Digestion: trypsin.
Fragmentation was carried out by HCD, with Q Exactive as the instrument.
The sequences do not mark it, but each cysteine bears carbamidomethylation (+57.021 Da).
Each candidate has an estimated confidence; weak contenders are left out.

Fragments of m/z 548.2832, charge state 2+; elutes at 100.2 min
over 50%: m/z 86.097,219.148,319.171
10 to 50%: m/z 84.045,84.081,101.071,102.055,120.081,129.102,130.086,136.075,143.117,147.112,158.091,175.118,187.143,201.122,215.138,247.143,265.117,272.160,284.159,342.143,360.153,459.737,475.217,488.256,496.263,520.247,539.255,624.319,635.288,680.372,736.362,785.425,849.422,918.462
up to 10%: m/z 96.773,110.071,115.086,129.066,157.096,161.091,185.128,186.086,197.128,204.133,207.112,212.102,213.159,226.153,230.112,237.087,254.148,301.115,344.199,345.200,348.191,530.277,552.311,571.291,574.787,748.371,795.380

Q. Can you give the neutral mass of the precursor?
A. 1094.552 Da; that is (m/z − 1.00728) times 2.

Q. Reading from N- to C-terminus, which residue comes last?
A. Arginine [R].

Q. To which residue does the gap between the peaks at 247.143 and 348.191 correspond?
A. They sit 101.048 apart, and that matches threonine (T) (residue mass 101.048).

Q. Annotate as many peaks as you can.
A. y1 (175.118); y5 (488.256); y6 (635.288); y7 (748.371); y8 (849.422); b2 (247.143); b3 (348.191); y1-NH3 (158.091); y6-CH4SO (571.291); y8-CH4SO (785.425); a2 (219.148); imm. Q-NH3 (84.045); imm. L/I (86.097); imm. Q (101.071); imm. F (120.081)

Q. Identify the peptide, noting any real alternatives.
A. FVTLM(+15.99)GQGAR
How sure: very strong, 99%

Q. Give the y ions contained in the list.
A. y1, y5, y6, y7 and y8.

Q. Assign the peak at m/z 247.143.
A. That peak, m/z 247.143, is b2: the first 2 residues (FV), charge 1+.